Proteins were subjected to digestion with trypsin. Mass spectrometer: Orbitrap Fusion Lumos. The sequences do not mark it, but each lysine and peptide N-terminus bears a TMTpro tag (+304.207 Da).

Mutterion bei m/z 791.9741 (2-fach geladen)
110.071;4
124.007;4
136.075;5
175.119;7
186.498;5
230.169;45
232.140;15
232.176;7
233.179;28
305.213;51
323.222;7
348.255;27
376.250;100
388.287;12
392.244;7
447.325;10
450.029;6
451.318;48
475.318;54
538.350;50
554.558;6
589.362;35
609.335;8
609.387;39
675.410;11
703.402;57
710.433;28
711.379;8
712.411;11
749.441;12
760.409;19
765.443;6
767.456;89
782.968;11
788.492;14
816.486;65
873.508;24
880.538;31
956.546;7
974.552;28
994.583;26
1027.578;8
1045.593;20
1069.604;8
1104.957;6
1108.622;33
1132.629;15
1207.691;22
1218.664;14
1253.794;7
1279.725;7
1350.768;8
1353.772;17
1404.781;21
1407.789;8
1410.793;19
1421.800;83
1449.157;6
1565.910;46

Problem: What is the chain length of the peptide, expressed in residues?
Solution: 10 residues long.

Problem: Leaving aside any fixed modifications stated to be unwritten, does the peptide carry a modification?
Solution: Negative.

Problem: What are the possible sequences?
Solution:
1. AVNNLGTASK, 99%

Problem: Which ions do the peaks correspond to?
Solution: {"y1 +K": 451.318, "y2 +S": 538.350, "y3 +A": 609.387, "y4 +T": 710.433, "y5 +G": 767.456, "y6 +L": 880.538, "y7 +N": 994.583, "y8 +N": 1108.622, "y9 +V": 1207.691, "b1 +A": 376.250, "b2 +V": 475.318, "b3 +N": 589.362, "b4 +N": 703.402, "b5 +L": 816.486, "b6 +G": 873.508, "b7 +T": 974.552, "b8 +A": 1045.593, "b9 +S": 1132.629, "y5-H2O": 749.441, "b7-H2O": 956.546, "b8-H2O": 1027.578, "a1": 348.255, "a2": 447.325, "a4": 675.410, "a5": 788.492, "precursor-H2O(2+)": 782.968, "tag ion": 305.213}

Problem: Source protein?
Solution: Titin (Ttn, A2ASS6), residues 17987 to 17996.

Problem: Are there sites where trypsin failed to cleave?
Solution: It has none.

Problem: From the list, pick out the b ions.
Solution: b1, b2, b3, b4, b5, b6, b7, b8 and b9.